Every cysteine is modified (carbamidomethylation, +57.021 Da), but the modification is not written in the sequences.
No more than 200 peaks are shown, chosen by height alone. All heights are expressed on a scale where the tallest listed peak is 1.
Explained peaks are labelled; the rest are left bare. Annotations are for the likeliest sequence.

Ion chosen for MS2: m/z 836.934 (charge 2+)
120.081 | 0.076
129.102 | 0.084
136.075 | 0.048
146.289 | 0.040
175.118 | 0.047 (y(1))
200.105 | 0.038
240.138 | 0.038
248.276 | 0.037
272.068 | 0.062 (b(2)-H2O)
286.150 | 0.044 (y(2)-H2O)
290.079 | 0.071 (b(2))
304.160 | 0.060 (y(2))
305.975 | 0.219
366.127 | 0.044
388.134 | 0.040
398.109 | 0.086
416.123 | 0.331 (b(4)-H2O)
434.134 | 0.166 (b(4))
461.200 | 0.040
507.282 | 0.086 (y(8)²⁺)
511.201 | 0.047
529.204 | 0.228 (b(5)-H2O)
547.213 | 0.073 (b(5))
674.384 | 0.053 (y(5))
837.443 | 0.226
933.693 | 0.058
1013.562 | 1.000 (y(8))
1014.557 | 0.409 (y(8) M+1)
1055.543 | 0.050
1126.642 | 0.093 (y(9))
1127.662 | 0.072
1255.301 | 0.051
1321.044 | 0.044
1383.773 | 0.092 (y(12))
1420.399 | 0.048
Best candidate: (+42.01)-SCGSLLPELKLEER
Match probability: 90%
Also possible: none close
Chemical formula: C71H121N19O25S | Intensity explained: 67% | Bond coverage: 7 of 13

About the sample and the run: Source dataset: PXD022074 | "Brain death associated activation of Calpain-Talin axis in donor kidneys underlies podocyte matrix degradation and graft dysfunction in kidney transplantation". The sample was sourced from Homo sapiens. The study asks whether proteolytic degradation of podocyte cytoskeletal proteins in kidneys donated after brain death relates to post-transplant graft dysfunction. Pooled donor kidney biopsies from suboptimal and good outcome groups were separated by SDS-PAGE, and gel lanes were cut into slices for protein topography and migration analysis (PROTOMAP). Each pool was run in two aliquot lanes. Recorded for this sample: run type: fraction series; material: kidney cortex biopsy, pooled; fraction: gel slice 06. Proteins were subjected to digestion with trypsin. Instrument of acquisition: Q Exactive HF.